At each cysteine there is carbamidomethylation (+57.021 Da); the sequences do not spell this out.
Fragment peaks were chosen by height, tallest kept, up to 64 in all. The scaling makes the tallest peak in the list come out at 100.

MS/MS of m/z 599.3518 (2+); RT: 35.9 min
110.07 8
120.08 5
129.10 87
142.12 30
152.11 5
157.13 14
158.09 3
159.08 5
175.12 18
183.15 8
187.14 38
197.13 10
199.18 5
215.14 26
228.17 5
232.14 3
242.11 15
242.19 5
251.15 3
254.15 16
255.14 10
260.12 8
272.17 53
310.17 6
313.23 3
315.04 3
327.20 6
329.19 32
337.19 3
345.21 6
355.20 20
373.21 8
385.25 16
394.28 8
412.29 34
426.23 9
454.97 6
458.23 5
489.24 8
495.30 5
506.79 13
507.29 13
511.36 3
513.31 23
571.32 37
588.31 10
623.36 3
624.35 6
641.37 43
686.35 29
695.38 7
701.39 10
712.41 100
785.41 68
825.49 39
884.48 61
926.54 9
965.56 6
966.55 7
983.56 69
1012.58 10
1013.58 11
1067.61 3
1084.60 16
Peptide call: ITGTLAQQLPR 99%
Molecular formula: C52H92N16O16; Theoretical neutral mass: 1196.6877 Da; Precursor mass error: +1.1 ppm; Share of listed intensity explained: 50%; Protein: Ankyrin repeat domain-containing protein 16 (ANKRD16, Q6P6B7); Protein's organism: Homo sapiens
Peak identities:
| m/z | ion |
|---|---|
| 712.41 | y6 |
| 983.56 | y9 |
| 272.17 | y2 |
| 641.37 | y5 |
| 825.49 | y7 |
| 187.14 | a2 |
| 215.14 | b2 |
| 513.31 | y4 |
| 355.20 | b4-H2O |
| 175.12 | y1 |
| 254.15 | b3-H2O |
| 385.25 | y3 |
| 1084.60 | y10 |
| 242.11 | int. TGT-H2O |
| 255.14 | y2-NH3 |
| 197.13 | b2-H2O |
| 373.21 | b4 |
| 260.12 | int. TGT |
| 695.38 | y6-NH3 |
| 966.55 | y9-H2O iso1 |
| 965.56 | y9-H2O |
| 345.21 | a4 |
| 624.35 | y5-NH3 |
| 495.30 | y4-H2O |
| 159.08 | int. TG |
| 158.09 | y1-NH3 |

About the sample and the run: This one is from Homo sapiens. Fragmentation method: HCD.